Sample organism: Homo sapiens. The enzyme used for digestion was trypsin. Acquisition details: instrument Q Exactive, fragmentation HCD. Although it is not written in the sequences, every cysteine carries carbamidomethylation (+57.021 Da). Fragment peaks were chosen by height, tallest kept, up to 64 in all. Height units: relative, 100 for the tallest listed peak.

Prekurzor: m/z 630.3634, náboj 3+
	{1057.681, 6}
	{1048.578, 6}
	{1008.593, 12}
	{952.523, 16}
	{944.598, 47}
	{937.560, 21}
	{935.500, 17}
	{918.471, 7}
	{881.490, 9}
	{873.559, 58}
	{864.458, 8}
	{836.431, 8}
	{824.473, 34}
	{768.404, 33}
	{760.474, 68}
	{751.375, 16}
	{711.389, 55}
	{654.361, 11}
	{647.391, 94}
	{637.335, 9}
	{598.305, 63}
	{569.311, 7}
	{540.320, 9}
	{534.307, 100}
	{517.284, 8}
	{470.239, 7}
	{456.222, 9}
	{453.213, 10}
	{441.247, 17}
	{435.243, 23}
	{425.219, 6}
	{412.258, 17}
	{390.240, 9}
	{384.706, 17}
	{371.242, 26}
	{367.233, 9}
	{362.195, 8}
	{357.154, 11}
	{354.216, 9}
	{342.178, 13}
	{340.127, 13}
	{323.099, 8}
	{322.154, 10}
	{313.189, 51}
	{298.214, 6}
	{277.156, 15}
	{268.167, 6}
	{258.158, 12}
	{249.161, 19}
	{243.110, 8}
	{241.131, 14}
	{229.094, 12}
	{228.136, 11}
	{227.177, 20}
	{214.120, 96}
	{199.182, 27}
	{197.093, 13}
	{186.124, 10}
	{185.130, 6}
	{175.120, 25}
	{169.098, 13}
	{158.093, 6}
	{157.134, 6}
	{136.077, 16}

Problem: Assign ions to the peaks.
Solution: 136.077 immonium Y, 157.134 LA-CO internal, 158.093 y1-NH3, 175.120 y1, 185.130 LA internal, 186.124 a2, 197.093 b2-NH3, 199.182 LL-CO internal, 214.120 b2, 227.177 LL internal, 228.136 VQ internal, 229.094 NN internal, 243.110 QN internal, 249.161 IY-CO internal, 258.158 y2-CH4SO, 277.156 IY internal, 298.214 LAL internal, 313.189 b3, 322.154 y2, 342.178 VQN internal, 357.154 QNN internal, 371.242 y3-CH4SO, 390.240 LIY internal, 412.258 b4, 435.243 y3, 441.247 NVVQ internal, 456.222 VQNN internal, 470.239 QNNL internal, 534.307 y4-CH4SO, 540.320 b5, 598.305 y4, 637.335 b6-NH3, 647.391 y5-CH4SO, 654.361 b6, 711.389 y5, 751.375 b7-NH3, 760.474 y6-CH4SO, 768.404 b7, 824.473 y6, 864.458 b8-NH3, 873.559 y7-CH4SO, 881.490 b8, 935.500 b9-NH3, 937.560 y7, 944.598 y8-CH4SO, 952.523 b9, 1008.593 y8, 1048.578 b10-NH3, 1057.681 y9-CH4SO

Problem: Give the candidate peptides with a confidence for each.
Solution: VNVVQNNLALLIYLM[Oxidation]R [99%]

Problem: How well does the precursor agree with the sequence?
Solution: Compared with the calculated m/z (630.3608), the error amounts to +4.2 ppm.

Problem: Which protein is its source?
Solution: Transcription initiation factor TFIID subunit 6 (TAF6, P49848), residues 269 to 284.

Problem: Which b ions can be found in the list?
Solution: b2, b3, b4, b5, b6, b7, b8 and b9.

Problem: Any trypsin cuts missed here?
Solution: None present.